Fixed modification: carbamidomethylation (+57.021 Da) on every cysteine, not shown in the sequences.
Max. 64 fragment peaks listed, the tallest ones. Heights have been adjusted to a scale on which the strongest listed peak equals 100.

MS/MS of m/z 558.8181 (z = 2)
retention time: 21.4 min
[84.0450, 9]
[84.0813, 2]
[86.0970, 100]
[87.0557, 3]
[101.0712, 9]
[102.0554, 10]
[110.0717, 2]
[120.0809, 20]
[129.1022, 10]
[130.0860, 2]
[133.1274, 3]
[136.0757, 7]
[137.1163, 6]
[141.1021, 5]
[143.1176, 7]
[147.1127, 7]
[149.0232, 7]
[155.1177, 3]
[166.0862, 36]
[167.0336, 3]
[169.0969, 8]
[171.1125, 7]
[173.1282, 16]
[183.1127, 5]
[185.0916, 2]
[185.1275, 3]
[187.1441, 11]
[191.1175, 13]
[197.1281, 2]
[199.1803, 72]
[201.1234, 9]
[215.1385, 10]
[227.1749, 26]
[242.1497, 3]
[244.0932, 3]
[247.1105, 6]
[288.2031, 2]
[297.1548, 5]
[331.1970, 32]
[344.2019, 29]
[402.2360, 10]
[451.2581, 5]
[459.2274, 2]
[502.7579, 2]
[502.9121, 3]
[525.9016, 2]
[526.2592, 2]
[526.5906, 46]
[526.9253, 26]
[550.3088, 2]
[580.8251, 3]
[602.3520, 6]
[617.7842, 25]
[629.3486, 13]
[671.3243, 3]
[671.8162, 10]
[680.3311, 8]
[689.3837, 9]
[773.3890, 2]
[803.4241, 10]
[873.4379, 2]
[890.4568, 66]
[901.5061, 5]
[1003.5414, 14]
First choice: ILSNSSLAPSK [99%]
Elemental formula: C48H85N13O17
Calculated monoisotopic mass: 1115.6186 Da
Precursor error: +2.7 ppm
Explained intensity: 53%
Backbone bonds with an ion: 8 of 10
Observed mass: 1115.622 Da
Matched peaks:
imm. K-NH3	84.0813
imm. L/I	86.0970
imm. N	87.0557
y1-H2O	129.1022
y1-NH3	130.0860
int AP-CO	141.1021
y1	147.1127
int AP	169.0969
int LS-CO	173.1282
int LS-H2O	183.1127
int PS	185.0916
int LA	185.1275
a2	199.1803
int LS	201.1234
b2	227.1749
y3	331.1970
y4	402.2360
y6	602.3520
y7	689.3837
y8	803.4241
y9-NH3	873.4379
y9	890.4568
y10	1003.5414

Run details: Species: Homo sapiens. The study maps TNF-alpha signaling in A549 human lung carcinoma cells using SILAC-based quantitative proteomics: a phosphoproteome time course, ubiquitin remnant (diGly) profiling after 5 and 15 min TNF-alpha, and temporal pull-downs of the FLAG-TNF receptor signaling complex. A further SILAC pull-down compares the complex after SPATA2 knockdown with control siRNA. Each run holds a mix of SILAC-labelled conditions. Experimental condition: strain: A549; material: cells; treatment: TNF-alpha; extract: FLAG-TNF receptor complex pull-down, in-gel digestion; method: SILAC labelling; fraction: 4. The digestion used trypsin. The data were collected using HCD fragmentation.